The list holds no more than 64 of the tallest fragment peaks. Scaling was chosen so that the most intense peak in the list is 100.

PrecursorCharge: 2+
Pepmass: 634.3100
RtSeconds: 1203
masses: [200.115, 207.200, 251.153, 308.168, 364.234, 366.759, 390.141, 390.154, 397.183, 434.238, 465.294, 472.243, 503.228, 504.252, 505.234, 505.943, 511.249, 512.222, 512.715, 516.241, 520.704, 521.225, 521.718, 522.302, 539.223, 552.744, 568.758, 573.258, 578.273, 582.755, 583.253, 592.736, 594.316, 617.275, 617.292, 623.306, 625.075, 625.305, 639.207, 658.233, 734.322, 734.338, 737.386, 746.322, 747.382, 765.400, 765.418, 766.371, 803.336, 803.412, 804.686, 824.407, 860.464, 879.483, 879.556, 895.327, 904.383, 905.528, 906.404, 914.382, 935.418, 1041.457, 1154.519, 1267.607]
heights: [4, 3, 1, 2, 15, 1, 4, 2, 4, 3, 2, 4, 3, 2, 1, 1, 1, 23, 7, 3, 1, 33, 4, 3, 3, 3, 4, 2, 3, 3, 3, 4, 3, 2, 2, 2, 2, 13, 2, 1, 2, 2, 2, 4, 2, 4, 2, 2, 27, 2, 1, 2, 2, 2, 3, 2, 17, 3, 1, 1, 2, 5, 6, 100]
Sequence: ILHTGENLY[+79.9663]K (uncertain, 50%); IIHTGENLY[+79.9663]K (uncertain, 50%)
Fragment assignments, assuming the first: 251.15 is internal LH; 364.23 is b3; 390.14 is y2; 503.23 is y3; 512.22 is y8-H2O++; 512.72 is y8-NH3++; 521.23 is y8++; 522.30 is b5; 552.74 is b9-NH3++; 568.76 is y9-H2O++; 617.28 is y4; 625.31 is prec-H2O++; 746.32 is y5; 747.38 is b7-H2O; 765.40 is b7; 803.34 is y6; 860.46 is b8-H2O; 904.38 is y7; 1041.46 is y8; 1154.52 is y9; 1267.61 is prec

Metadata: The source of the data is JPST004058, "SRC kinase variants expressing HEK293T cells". This sample is of Homo sapiens origin. Experimental condition: strain: HEK293T; material: cell lysate; extract: TiO2 phosphopeptide enrichment. Digestion protease: trypsin.